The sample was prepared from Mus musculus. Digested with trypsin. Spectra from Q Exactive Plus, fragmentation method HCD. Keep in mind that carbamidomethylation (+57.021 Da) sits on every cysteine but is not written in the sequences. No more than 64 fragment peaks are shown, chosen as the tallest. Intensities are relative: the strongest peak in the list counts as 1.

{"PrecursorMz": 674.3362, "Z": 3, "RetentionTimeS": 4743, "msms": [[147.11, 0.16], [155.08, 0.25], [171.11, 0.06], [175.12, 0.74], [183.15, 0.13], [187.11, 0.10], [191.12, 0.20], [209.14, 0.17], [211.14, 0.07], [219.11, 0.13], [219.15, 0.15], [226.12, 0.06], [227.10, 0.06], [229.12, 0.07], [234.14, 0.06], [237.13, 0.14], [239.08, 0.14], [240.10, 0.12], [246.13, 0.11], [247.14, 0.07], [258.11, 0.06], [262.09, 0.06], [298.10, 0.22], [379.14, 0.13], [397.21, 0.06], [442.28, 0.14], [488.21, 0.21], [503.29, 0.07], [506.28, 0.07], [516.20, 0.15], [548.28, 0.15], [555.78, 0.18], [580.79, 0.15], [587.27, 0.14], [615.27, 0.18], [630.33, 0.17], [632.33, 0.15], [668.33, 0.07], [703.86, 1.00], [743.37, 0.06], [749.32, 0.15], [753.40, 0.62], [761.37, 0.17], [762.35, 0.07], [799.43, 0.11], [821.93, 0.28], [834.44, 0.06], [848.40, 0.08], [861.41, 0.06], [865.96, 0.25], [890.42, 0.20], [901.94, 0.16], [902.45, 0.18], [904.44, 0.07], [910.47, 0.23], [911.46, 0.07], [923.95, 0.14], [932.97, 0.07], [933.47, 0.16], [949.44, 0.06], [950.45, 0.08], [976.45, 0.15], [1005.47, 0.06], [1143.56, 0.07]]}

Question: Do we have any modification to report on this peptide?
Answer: No, nothing to report.

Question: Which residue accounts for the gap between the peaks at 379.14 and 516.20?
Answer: Peak-to-peak difference 137.06; matches histidine (H), residue mass 137.06.

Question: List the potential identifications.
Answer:
1. FACHVFVSQESMRPVAR 0.99

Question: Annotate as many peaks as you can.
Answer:
* 171.11 = internal VA
* 175.12 = y1+
* 187.11 = internal VS
* 191.12 = a2+
* 209.14 = internal HV-CO
* 219.11 = b2+
* 219.15 = internal VF-CO
* 237.13 = internal HV
* 240.10 = internal QE-H2O
* 247.14 = internal VF
* 258.11 = internal QE
* 298.10 = internal CH
* 379.14 = b3+
* 442.28 = y4+
* 488.21 = a4+
* 516.20 = b4+
* 580.79 = y10++
* 587.27 = a5+
* 615.27 = b5+
* 630.33 = y11++
* 668.33 = precursor-H2O+++
* 703.86 = y12++
* 753.40 = y13++
* 762.35 = b6+
* 799.43 = y7-NH3+
* 821.93 = y14++
* 861.41 = b7+
* 901.94 = y15++
* 923.95 = b16++
* 1143.56 = y10-NH3+

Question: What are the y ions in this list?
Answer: y1, y4, y10, y11, y12, y13, y14 and y15.

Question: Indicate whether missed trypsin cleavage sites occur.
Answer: No, none.